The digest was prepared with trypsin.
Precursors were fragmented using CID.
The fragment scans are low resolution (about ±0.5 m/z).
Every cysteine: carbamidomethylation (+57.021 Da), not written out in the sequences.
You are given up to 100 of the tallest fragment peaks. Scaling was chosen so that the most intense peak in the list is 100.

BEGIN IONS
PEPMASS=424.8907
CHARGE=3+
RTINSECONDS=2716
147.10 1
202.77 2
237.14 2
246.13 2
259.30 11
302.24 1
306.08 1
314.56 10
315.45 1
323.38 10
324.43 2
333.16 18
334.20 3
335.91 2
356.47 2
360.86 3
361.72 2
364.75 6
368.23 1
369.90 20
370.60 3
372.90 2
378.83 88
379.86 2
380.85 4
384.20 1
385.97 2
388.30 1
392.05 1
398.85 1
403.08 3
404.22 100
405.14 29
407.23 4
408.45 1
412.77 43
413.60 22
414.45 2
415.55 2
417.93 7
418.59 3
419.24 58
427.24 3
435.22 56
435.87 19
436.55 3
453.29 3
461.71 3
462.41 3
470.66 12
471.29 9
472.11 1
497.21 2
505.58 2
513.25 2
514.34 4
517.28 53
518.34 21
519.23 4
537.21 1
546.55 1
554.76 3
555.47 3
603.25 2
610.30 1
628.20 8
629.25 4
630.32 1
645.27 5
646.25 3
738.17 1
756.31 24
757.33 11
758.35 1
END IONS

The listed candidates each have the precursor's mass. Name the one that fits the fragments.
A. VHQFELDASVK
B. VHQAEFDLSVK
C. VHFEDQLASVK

Option C. Matching b and y ions: 13 for A, 12 for B and 20 for C.

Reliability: confident, 99%
Annotated peaks: b2 at 237.14; y2 at 246.13; y5++ at 259.30; b5++ at 314.56; y6++ at 323.38; y3 at 333.16; b6-H2O++ at 369.90; b6++ at 378.83; y7++ at 380.85; y4 at 404.22; y4 M+1 at 405.14; prec-H2O+++ at 419.24; b7++ at 435.22; b8++ at 470.66; b4 at 513.25; b9++ at 514.34; y5 at 517.28; y5 M+1 at 518.34; b5 at 628.20; b5 M+1 at 629.25; y6 at 645.27; b6 at 756.31; b6 M+1 at 757.33